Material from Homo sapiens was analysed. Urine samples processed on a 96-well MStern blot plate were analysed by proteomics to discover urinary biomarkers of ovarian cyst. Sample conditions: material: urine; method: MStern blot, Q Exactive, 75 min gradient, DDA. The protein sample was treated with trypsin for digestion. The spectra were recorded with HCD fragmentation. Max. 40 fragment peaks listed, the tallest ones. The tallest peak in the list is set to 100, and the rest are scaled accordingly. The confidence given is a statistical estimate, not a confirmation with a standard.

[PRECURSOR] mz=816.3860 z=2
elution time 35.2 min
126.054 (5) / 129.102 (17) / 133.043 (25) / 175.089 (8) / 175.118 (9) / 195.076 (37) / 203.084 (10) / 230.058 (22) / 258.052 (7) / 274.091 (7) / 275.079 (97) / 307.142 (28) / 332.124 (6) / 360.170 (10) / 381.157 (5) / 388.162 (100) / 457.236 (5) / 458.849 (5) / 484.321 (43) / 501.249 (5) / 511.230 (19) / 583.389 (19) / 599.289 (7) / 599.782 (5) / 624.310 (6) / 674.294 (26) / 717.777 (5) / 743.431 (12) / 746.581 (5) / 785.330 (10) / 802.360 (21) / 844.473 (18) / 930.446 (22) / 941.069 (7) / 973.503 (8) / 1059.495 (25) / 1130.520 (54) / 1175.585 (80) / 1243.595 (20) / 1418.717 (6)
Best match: C(cam)NLLAEKQYGFC(cam)K as its M+1 isotope
Confidence in the match: strong
Mods: carbamidomethylation on C1 and carbamidomethylation on C12
Calculated monoisotopic mass: 1629.7643 Da
Explained intensity: 59%
Species: Homo sapiens
Order taken from the database: C1-N2, G10-F11, C12-K13
Assigned peaks:
- y1-H2O, 129.102
- a1, 133.043
- b2-NH3, 258.052
- b2, 275.079
- y2, 307.142
- a3, 360.170
- b3, 388.162
- internal-AEKQ, 457.236
- b4, 501.249
- y4, 511.230
- y5, 674.294
- y6-NH3, 785.330
- y6, 802.360
- y7, 930.446
- y8, 1059.495
- y9, 1130.520
- y10, 1243.595